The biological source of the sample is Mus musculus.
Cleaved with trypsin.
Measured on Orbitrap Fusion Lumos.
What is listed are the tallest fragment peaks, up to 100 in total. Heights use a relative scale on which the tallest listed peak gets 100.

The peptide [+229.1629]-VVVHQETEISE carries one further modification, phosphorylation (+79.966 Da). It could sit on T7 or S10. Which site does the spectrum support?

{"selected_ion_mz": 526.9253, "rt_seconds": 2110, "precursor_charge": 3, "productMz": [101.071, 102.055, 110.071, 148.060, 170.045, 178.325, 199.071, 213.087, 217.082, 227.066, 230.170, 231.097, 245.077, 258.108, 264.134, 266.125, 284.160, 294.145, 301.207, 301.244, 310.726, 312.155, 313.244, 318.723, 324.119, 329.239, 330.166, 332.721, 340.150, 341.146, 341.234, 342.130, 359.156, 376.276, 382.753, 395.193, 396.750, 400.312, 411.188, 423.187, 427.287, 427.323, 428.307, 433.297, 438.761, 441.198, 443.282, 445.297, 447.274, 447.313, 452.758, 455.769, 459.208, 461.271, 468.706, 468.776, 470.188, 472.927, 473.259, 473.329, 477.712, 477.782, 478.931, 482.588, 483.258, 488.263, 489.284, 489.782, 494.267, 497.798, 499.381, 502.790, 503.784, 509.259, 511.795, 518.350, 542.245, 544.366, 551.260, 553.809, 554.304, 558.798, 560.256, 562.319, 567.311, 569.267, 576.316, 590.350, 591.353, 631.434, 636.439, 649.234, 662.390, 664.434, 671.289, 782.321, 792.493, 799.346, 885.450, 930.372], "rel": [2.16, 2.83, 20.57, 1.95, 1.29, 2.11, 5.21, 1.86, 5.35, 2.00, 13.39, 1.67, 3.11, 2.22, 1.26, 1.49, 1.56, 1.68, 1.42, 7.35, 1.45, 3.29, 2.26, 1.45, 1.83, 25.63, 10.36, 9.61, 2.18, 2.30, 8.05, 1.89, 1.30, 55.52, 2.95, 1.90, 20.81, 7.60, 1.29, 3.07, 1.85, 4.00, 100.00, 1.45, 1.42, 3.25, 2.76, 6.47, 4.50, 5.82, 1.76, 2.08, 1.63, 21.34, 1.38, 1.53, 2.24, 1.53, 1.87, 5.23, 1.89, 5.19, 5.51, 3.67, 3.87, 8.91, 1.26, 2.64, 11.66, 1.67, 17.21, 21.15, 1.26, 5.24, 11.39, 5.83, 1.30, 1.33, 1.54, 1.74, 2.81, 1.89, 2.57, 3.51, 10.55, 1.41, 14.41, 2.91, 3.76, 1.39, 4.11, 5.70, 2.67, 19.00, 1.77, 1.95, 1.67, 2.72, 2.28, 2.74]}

So it is S10: [+229.1629]-VVVHQETEIS[+79.9663]E. The ion evidence from b7^2+ at 511.795 and b8^2+ at 576.316 matches a modified S10 and not a modification on T7.

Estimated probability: 95%
Annotated peaks: b2 (428.307) | b1 (329.239) | b6^2+ (461.271) | b7-H2O^2+ (502.790) | b5^2+ (396.750) | immonium H (110.071) | b4 (664.434) | a3 (499.381) | b8^2+ (576.316) | whole tag (230.170) | precursor-H3PO4^3+ (494.267) | b7^2+ (511.795) | b8-H2O^2+ (567.311) | y3-H3PO4 (330.166) | b4^2+ (332.721) | a2 (400.312) | a1 (301.244) | y2-H3PO4 (217.082) | a4 (636.439) | immonium E (102.055) | y5-H3PO4 (560.256) | internal-QET-H2O (341.146) | internal-QE (258.108) | immonium Q (101.071) | y1 (148.060) | y8-H3PO4^2+ (477.712) | internal-ET-H2O (213.087) | b6-NH3^2+ (452.758) | b5 (792.493) | internal-ET (231.097) | y4-H3PO4 (459.208) | internal-HQ (266.125) | internal-QET (359.156)